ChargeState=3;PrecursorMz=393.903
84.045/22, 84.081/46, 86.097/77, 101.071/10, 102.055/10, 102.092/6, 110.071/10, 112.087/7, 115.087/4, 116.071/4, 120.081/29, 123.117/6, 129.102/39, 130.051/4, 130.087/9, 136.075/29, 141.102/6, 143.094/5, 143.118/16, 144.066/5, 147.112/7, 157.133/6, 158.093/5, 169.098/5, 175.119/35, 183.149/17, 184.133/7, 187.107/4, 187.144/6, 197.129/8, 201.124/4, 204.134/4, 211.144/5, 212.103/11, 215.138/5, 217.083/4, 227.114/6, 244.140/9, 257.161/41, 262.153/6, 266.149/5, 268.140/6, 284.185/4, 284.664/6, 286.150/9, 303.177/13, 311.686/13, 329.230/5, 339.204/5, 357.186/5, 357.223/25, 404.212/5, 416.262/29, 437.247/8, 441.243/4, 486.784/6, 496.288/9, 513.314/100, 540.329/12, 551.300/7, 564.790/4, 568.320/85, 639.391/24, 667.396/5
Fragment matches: Imm-Q-NH3 at 84.05; Imm-L/I at 86.10; Imm-Q at 101.07; Imm-R-NH3 at 112.09; y1-NH3 at 158.09; y1 at 175.12; int LP-CO at 183.15; int VP at 197.13; int LP at 211.14; int PN at 212.10; b2-NH3 at 227.11; b2 at 244.14; y4++ at 257.16; b5++ at 284.66; y2-NH3 at 286.15; y2 at 303.18; a3 at 329.23; int PLQ at 339.20; b3 at 357.22; y3 at 416.26; b4-NH3 at 437.25; y4-NH3 at 496.29; y4 at 513.31; a5 at 540.33; b5 at 568.32
Sequence: SRLPNVPLQR, almost certain, 99%
Elemental formula: C51H90N18O14
Calculated mass: 1178.6884 Da
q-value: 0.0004
Protein match: Regulating synaptic membrane exocytosis protein 1 (Rims1, Q99NE5)
Protein positions: 802-811
Organism: Mus musculus
Precursor neutral mass: 1178.687 Da
Order not fixed by the main ion series: S1-R2, P4-N5

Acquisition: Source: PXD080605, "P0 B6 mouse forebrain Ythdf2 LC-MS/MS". Source species: Mus musculus. The sample: strain: C57BL/6; material: forebrain; time: postnatal day 0; genotype: Mettl14 conditional knockout (Nestin-Cre); treatment: Ythdf2 antibody pull-down; extract: co-immunoprecipitation, in-gel digest. Cleavage enzyme: trypsin. Instrument: Q Exactive Plus; fragmentation: HCD.